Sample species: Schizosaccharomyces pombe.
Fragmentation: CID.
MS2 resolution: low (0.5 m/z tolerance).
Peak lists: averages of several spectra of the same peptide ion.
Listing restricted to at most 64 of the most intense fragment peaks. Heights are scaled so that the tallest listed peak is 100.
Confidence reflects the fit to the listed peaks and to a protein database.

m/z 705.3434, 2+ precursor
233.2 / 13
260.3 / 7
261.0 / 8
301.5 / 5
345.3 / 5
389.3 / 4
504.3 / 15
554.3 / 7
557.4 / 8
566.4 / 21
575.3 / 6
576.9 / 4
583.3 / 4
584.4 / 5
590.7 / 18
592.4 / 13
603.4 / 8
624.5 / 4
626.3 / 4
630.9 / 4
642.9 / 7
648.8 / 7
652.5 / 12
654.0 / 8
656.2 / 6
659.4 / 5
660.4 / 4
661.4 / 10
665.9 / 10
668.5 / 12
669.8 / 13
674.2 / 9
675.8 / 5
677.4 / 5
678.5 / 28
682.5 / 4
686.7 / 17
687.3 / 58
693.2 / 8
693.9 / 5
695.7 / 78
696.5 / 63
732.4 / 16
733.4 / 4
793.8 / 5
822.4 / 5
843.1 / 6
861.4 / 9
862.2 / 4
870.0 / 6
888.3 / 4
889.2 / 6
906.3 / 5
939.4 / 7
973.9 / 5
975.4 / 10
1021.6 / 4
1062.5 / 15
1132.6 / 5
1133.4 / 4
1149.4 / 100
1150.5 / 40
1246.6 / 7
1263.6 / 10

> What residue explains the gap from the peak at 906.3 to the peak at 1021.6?
The difference is 115.3, which corresponds to aspartate (D), residue mass 115.0.

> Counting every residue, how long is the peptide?
12 residues long.

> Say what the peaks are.
y2 +IK (260.3), y3 +E (389.3), y4 +D (504.3), y5 +V (603.4), y6 +E (732.4), y7 +E (861.4), y8 +N (975.4), y9 +S (1062.5), y10 +S (1149.4), y10++ (575.3), y11++ +F (648.8), b6 (678.5), b8 +EV (906.3), b9 +D (1021.6), b11 +EI (1263.6), y10-H2O++ (566.4), b11-NH3 (1246.6), a2 (233.2), y6 iso1 (733.4)

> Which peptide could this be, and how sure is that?
IFSSNEEVDEIK
Estimated confidence: 99%

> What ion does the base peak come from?
The peak at m/z 1149.4 is y10: the last 10 residues (SSNEEVDEIK), charge 1+.

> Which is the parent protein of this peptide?
Uncharacterized protein C63.05 (SPCC63.05, Q9Y7T1), residues 46 to 57.

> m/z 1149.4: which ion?
Ion y10 is the peak at m/z 1149.4: the last 10 residues (SSNEEVDEIK), charge 1+.